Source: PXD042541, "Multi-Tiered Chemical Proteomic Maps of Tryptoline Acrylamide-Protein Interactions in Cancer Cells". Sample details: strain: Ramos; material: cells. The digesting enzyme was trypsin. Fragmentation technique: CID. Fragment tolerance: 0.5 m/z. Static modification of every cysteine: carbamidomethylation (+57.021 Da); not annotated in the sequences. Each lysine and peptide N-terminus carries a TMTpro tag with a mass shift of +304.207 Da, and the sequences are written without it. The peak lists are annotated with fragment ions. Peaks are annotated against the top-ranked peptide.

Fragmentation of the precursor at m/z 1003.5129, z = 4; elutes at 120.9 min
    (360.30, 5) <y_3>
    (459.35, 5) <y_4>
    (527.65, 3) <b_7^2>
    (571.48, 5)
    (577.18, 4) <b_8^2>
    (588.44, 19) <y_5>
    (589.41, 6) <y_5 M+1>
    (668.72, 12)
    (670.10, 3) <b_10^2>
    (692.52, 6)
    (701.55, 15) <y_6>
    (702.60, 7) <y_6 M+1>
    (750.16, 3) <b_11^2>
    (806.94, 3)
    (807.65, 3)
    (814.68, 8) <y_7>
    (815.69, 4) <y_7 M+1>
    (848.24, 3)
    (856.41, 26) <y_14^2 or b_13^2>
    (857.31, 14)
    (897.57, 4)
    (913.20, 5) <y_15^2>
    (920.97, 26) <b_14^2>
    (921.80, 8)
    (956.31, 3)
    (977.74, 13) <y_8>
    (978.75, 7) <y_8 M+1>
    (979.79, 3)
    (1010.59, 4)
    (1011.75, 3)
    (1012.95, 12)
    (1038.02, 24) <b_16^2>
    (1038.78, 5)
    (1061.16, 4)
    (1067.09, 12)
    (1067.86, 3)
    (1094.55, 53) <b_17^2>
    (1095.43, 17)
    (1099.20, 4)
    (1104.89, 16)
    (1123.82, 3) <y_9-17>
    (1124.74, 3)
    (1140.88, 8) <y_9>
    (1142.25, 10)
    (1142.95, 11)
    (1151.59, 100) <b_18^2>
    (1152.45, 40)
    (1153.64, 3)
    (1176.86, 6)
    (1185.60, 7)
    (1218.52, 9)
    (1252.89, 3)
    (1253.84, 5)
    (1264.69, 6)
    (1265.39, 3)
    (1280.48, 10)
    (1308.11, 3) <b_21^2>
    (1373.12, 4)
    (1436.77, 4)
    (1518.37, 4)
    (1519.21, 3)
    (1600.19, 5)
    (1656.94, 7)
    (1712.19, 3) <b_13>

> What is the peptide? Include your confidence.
{"VTQHLGIVGECNVQYALNPESEQYYIIEVNAR": "almost certain, 99%"}

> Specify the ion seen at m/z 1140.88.
The identity of the m/z 1140.88 peak is y_9: the last 9 residues (YYIIEVNAR), charge 1+.

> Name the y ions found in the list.
y3, y4, y5, y6, y7, y8, y9 and y15.